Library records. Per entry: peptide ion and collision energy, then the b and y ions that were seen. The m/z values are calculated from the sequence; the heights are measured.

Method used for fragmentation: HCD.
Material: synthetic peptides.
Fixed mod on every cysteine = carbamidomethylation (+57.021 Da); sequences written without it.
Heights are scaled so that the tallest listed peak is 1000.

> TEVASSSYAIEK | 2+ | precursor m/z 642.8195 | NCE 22
```
(147.113 : 23) "y1"
(231.098 : 1000) "b2"
(276.155 : 70) "y2"
(330.166 : 445) "b3"
(389.239 : 36) "y3"
(401.203 : 185) "b4"
(442.722 : 6) "y8++"
(460.277 : 30) "y4"
(478.240 : 3) "y9++"
(488.235 : 51) "b5"
(527.774 : 158) "y10++"
(575.267 : 14) "b6"
(592.296 : 19) "y11++"
(623.340 : 46) "y5"
(662.299 : 9) "b7"
(710.372 : 85) "y6"
(797.404 : 163) "y7"
(825.362 : 6) "b8"
(884.436 : 405) "y8"
(896.400 : 13) "b9"
(955.473 : 561) "y9"
(1009.484 : 17) "b10"
(1054.542 : 515) "y10"
(1138.526 : 8) "b11"
(1183.584 : 4) "y11"
```

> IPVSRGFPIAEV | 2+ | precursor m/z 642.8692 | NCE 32
```
(118.086 : 206) "y1"
(211.144 : 387) "b2"
(247.129 : 164) "y2"
(310.213 : 36) "b3"
(318.166 : 181) "y3"
(379.221 : 277) "b7++"
(427.748 : 1000) "b8++"
(484.290 : 211) "b9++"
(519.808 : 165) "b10++"
(528.303 : 445) "y5"
(553.346 : 80) "b5"
(584.330 : 143) "b11++"
(586.327 : 107) "y11++"
(610.367 : 54) "b6"
(757.436 : 921) "b7"
(854.488 : 598) "b8"
(888.494 : 38) "y8"
(967.572 : 717) "b9"
(975.526 : 278) "y9"
(1038.609 : 755) "b10"
(1074.594 : 365) "y10"
(1167.652 : 236) "b11"
(1171.647 : 483) "y11"
```

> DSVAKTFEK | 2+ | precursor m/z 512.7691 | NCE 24
```
(147.113 : 302) "y1"
(203.066 : 218) "b2"
(276.155 : 50) "y2"
(302.135 : 230) "b3"
(362.205 : 57) "y6++"
(373.172 : 143) "b4"
(411.740 : 549) "y7++"
(423.224 : 59) "y3"
(455.256 : 758) "y8++"
(501.267 : 36) "b5"
(524.271 : 247) "y4"
(602.314 : 37) "b6"
(652.366 : 333) "y5"
(723.404 : 1000) "y6"
(749.383 : 64) "b7"
(822.472 : 256) "y7"
(878.425 : 297) "b8"
```

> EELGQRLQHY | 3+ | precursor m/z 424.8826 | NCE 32
```
(182.081 : 489) "y1"
(259.092 : 65) "b2"
(319.140 : 377) "y2"
(358.696 : 43) "y5++"
(422.725 : 54) "y6++"
(451.236 : 1000) "y7++"
(507.778 : 313) "y8++"
(716.384 : 55) "y5"
(901.464 : 78) "y7"
```